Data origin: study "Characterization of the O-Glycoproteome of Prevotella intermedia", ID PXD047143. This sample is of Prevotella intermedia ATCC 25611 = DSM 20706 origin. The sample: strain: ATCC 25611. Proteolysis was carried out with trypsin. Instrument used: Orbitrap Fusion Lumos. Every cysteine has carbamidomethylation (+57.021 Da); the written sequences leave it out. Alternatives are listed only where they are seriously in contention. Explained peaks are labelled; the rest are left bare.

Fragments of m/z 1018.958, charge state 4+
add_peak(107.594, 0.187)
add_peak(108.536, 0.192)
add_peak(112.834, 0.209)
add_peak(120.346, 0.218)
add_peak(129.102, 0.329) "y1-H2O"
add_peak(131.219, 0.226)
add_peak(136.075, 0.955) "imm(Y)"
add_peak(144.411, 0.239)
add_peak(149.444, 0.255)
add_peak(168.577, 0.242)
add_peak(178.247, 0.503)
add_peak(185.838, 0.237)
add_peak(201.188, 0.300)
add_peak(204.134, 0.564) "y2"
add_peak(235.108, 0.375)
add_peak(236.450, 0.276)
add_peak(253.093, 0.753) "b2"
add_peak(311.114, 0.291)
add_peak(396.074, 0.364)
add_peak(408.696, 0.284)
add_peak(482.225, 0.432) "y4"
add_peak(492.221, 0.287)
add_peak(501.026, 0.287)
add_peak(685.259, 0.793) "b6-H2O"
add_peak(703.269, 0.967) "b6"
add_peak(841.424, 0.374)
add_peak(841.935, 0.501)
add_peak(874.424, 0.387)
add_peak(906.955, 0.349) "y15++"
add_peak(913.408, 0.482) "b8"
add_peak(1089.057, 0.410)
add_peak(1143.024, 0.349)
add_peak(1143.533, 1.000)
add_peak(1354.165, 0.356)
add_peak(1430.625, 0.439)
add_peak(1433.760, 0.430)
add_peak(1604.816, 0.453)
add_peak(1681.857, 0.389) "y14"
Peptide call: DHYEGTPLSTLNDCGQGNWDMPYRPTPLVFEYN[Deamidated]GK (tentative)